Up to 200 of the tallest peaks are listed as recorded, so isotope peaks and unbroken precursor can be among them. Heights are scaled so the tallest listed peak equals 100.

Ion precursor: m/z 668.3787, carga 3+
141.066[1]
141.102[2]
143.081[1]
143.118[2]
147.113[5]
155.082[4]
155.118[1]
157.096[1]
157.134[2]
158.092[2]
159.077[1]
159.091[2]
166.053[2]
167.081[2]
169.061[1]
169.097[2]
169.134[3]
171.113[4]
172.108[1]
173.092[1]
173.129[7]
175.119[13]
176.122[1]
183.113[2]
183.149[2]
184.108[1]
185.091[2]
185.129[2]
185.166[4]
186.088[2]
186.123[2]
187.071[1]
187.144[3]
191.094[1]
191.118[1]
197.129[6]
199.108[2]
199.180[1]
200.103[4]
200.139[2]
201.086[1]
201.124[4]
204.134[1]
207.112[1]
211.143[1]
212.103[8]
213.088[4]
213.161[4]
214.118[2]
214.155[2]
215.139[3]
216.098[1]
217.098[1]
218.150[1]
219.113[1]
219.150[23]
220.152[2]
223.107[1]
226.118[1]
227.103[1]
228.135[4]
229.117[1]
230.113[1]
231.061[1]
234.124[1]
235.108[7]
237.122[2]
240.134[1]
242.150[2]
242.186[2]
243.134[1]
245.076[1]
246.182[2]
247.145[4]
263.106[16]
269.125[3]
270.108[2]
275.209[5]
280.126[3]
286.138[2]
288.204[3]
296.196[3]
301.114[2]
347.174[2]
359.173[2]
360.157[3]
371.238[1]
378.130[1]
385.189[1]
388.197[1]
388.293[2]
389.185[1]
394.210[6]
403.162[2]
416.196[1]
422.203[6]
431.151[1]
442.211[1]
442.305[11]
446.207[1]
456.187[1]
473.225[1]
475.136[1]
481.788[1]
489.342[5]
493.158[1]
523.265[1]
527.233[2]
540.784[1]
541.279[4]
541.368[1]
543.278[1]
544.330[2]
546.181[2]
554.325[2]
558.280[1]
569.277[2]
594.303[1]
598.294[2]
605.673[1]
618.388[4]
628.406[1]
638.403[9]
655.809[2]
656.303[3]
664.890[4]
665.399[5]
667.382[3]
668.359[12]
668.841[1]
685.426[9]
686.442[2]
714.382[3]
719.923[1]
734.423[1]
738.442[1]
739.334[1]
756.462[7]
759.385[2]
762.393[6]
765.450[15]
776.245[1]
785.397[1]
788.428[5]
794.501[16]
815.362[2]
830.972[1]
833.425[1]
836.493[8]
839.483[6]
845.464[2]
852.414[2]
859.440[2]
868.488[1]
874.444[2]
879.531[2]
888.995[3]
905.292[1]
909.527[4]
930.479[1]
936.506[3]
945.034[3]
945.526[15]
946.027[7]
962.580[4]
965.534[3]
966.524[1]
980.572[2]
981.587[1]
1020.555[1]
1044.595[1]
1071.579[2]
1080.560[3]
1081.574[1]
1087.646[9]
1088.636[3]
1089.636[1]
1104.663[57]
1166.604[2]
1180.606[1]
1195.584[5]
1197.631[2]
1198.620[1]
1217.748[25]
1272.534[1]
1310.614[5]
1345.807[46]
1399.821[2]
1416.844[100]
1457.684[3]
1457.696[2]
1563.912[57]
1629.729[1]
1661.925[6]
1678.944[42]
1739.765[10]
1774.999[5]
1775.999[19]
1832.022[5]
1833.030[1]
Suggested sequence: LGGPN[Deamidated]FAQIPVNRPVAPVR
How sure: weak
Next best: LGGPNFAQIPVNRPVAPVR isolated at M+1 (very weak)
Measured neutral mass: 2002.114 Da
Fragment matches for the first candidate: 141.102 internal-AP-CO, 143.118 a2+, 155.082 internal-GP, 158.092 y1-NH3+, 169.097 internal-AP, 169.134 internal-PV-CO, 171.113 b2+, 172.108 internal-AQ-CO, 175.119 y1+, 176.122 y1+ 13C, 183.149 internal-IP-CO, 185.091 internal-PN[Deamidated]-CO, 186.123 y3++, 191.118 internal-FA-CO, 197.129 internal-PV, 200.103 internal-AQ, 200.139 a3+, 211.143 internal-IP, 212.103 internal-GGP, 213.088 internal-PN[Deamidated], 214.118 internal-VN, 214.155 internal-QI-CO, 219.113 internal-FA, 228.135 b3+, 242.150 internal-QI, 270.108 internal-GPN[Deamidated], 347.174 internal-FAQ, 360.157 internal-PN[Deamidated]F, 371.238 y3+, 422.203 b5-H2O+, 544.330 y10-NH3++, 569.277 b6-H2O+, 638.403 y6+, 664.890 y12-NH3++, 794.501 y7+, 945.526 y18++, 946.027 y18++ 13C, 1087.646 y10-NH3+, 1104.663 y10+, 1217.748 y11+, 1345.807 y12+, 1399.821 y13-NH3+, 1416.844 y13+, 1563.912 y14+, 1661.925 y15-NH3+, 1678.944 y15+, 1775.999 y16+

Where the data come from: In terms of species, the sample is from Streptomyces rimosus subsp. rimosus. Sample details: material: cells. The digesting enzyme was trypsin. Mass spectrometer used: Q Exactive HF. The software merged each recognised isotope cluster into one peak at charge 1.